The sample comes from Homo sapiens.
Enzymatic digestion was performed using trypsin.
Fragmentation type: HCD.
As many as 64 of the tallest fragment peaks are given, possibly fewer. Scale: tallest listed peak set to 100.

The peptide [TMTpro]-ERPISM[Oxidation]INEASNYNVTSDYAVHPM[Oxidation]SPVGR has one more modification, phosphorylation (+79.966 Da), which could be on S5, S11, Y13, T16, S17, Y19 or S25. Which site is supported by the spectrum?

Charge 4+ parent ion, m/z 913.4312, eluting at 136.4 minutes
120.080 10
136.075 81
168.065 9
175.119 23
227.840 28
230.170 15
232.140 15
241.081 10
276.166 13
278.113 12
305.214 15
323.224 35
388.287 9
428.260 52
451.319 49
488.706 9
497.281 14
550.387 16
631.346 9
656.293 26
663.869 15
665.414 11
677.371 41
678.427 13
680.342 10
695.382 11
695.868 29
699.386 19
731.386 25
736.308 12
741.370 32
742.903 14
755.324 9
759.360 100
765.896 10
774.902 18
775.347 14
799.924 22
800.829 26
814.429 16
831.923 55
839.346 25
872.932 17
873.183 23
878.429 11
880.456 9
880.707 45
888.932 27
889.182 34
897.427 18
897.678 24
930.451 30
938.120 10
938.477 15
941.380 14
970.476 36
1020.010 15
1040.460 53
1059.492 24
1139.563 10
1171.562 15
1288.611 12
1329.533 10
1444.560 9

The signal assigned to y7 at 839.346, b22^3 at 938.120 and b20^2 at 1288.611 is compatible with S25 and not with Y19. S25 accounts for y7 at 839.346, b18^2 at 1171.562 and b20^2 at 1288.611, which S17 cannot do. Localization to S25 is in line with y7 at 839.346, b18^2 at 1171.562 and b20^2 at 1288.611; localization to T16 is not. Assigned site S25: [TMTpro]-ERPISM[Oxidation]INEASNYNVTSDYAVHPM[Oxidation]S[Phospho]PVGR.

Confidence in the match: 98%
Assignments: {"136.075": "imm(Y)", "175.119": "y1", "232.140": "y2", "305.214": "whole tag", "428.260": "y4", "488.706": "y8^2", "497.281": "y5-98", "631.346": "b8^2", "695.868": "b9^2", "731.386": "b10^2", "741.370": "y7-98", "765.896": "b11-18^2", "774.902": "b11^2", "775.347": "y7-64", "831.923": "b12^2", "839.346": "y7", "878.429": "y8-98", "888.932": "parent-98^4", "889.182": "parent-98^4 13C", "897.427": "parent-64^4", "897.678": "parent-64^4 13C", "938.120": "b22^3", "970.476": "b14^2", "1020.010": "b15^2", "1171.562": "b18^2", "1288.611": "b20^2"}